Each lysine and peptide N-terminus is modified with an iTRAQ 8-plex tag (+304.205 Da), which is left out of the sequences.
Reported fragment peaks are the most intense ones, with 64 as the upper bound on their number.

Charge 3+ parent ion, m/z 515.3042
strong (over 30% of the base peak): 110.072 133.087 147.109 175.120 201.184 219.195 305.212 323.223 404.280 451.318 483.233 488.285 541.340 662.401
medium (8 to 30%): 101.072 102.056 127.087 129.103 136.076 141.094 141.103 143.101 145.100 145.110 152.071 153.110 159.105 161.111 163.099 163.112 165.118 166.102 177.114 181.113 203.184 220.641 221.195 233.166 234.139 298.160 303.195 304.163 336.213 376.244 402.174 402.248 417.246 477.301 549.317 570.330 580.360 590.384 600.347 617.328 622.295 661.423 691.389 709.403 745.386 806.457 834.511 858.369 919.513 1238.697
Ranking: no confident match
Neutral mass: 1542.891 Da

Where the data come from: This one is from Homo sapiens. A non-randomized clinical trial compared topical allogeneic adipose-derived stem cells in fibrin gel with fibrin gel alone for neuropathic diabetic foot ulcers. Wound scrapings from a subset of patients in each group were collected before (day 0) and one week after (day 7) application and profiled by iTRAQ proteomics to find proteins linked to healing. Sample conditions: material: wound scraping; clinical group: neuropathic diabetic foot ulcer. The protease used was trypsin. The peptides were measured on Q Exactive. These are deconvoluted peaks, so an ion of higher charge, the precursor included, can appear at its 1+ m/z.